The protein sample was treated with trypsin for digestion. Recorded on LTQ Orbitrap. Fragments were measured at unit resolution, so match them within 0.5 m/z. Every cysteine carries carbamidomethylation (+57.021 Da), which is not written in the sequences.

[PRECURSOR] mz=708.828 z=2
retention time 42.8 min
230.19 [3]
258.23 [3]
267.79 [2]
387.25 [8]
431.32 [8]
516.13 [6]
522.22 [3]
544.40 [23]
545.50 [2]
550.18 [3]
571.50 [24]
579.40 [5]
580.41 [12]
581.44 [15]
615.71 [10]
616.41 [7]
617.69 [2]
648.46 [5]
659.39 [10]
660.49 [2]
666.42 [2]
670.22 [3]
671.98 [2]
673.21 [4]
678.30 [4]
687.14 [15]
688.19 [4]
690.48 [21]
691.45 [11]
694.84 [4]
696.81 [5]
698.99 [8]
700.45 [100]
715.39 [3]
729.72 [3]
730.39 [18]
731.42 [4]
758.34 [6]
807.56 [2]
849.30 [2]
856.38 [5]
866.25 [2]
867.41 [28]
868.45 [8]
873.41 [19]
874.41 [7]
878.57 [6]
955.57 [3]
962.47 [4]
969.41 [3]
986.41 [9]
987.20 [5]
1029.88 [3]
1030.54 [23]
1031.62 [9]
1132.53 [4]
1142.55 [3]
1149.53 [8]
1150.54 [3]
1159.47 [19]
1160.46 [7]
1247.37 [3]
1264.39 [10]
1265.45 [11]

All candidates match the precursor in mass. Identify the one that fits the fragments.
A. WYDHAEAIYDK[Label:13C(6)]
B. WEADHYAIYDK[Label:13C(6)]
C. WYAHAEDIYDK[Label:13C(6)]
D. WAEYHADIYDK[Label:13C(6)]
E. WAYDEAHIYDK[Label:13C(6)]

D (WAEYHADIYDK[Label:13C(6)]).

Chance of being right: 0.99
Fragment annotation: a2 (230.19), b2 (258.23), b3 (387.25), y3 (431.32), a4 (522.22), y4 (544.40), y4 isotope (545.50), b4 (550.18), y9-H2O++ (571.50), y9++ (580.41), y10++ (615.71), y5 (659.39), y5 isotope (660.49), b5 (687.14), b5 isotope (688.19), y6 (730.39), y6 isotope (731.42), b6 (758.34), y7 (867.41), y7 isotope (868.45), b7 (873.41), b7 isotope (874.41), b8 (986.41), y8 (1030.54), y8 isotope (1031.62), y9-NH3 (1142.55), b9 (1149.53), b9 isotope (1150.54), y9 (1159.47), y9 isotope (1160.46), b10 (1264.39)